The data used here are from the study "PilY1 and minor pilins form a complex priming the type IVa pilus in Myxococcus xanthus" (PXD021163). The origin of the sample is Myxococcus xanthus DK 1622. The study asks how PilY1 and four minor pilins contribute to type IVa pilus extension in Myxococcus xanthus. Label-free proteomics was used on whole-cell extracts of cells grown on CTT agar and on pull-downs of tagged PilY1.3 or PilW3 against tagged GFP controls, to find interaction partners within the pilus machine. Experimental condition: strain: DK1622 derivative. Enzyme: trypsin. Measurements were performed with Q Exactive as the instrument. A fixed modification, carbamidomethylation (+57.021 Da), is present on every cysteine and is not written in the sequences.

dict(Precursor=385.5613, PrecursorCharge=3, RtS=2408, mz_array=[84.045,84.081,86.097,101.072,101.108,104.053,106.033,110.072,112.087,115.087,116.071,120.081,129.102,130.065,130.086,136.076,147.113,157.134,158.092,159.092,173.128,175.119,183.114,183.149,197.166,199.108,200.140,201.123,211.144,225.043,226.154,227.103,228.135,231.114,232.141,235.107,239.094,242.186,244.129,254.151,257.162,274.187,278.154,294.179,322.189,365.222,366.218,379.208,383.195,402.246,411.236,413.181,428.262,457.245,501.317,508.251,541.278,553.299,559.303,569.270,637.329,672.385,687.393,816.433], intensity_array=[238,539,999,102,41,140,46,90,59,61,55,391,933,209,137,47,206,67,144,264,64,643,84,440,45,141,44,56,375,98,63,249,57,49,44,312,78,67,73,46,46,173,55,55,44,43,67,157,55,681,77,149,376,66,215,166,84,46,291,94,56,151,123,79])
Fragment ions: 175.119 y1, 274.187 y2, 402.246 y3, 501.317 y4, 687.393 y5, 816.433 y6, 457.245 y7^2, 242.186 b2, 158.092 y1-17, 257.162 y2-17, 637.329 b5-17, 413.181 int(PEW), 541.278 int(KPEW), 84.045 imm(E-18), 84.081 imm(K-17), 86.097 imm(L/I), 101.072 imm(Q), 101.108 imm(K), 112.087 imm(R-17), 159.092 imm(W)
Best candidate: LKPEWVQVR (prob. 0.98)
Modifications: none
Theoretical neutral mass: 1153.6608 Da
Precursor error: +1.1 ppm
Bond coverage: 7 of 8
Source protein: Tetratricopeptide repeat protein (MXAN_4189, Q1D4Q9)
Taxon: Myxococcus xanthus
Measured neutral mass: 1153.662 Da
Order not shown by the fragments: L1-K2